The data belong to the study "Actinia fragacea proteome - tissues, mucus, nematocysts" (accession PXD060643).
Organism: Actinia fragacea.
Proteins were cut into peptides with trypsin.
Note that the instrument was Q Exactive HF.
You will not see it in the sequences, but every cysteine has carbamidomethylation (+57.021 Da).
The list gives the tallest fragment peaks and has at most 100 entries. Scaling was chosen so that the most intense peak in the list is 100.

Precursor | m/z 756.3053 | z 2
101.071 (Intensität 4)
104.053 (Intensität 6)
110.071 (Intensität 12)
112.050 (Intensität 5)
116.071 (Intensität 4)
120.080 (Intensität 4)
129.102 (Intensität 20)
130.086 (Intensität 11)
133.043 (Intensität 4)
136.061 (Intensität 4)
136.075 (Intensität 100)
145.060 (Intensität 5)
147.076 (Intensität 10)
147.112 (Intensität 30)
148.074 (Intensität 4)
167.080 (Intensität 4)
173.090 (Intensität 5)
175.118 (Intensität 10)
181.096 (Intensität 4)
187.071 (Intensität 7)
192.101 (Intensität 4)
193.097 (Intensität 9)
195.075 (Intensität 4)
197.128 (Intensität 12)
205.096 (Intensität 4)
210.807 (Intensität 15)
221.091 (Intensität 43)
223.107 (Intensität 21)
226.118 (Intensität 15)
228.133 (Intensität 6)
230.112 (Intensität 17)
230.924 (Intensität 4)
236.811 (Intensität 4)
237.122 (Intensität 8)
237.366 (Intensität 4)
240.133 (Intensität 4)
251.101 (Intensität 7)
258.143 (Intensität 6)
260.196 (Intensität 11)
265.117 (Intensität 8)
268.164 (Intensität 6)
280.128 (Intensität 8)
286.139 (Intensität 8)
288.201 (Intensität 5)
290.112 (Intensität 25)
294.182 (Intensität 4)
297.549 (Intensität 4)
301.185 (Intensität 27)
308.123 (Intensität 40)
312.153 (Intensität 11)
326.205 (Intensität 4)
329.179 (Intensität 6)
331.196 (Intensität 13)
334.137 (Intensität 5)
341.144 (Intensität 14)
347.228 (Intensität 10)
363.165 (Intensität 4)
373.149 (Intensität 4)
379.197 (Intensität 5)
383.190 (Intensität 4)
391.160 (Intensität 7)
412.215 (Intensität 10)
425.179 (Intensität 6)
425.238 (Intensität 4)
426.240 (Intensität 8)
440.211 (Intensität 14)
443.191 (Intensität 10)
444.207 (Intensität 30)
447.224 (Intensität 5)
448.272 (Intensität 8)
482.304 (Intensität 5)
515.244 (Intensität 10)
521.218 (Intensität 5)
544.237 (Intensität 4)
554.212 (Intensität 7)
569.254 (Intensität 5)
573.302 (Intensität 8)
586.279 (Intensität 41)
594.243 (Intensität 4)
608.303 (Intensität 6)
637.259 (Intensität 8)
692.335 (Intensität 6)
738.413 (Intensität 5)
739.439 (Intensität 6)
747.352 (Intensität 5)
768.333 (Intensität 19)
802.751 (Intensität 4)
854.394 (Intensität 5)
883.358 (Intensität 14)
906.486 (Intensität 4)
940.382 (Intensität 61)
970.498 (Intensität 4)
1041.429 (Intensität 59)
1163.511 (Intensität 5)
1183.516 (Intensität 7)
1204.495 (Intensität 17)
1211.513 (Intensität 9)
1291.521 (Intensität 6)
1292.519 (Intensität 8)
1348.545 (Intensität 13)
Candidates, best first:
1) YGSYTGDCCTSIK (highly likely, 90%)
Modifications: only the fixed ones; Monoisotopic mass: 1510.6068 Da; Precursor mass error: -7.1 ppm; Bond coverage: 12 of 12; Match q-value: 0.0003; Precursor neutral mass: 1510.596 Da; Order not shown by the fragments: none
Peak assignments:
129.102,y1-H2O
130.086,y1-NH3
133.043,immonium C(cam)
136.075,immonium Y
145.060,GS internal
147.112,y1
193.097,a2
221.091,b2
223.107,SY-CO internal
237.122,YT-CO internal
251.101,SY internal
260.196,y2
265.117,YT internal
280.128,a3
290.112,b3-H2O
308.123,b3
347.228,y3
448.272,y4
521.218,y9++
608.303,y5
637.259,y11-H2O++
768.333,y6
883.358,y7
940.382,y8
1041.429,y9
1204.495,y10
1291.521,y11
1292.519,y11 isotope
1348.545,y12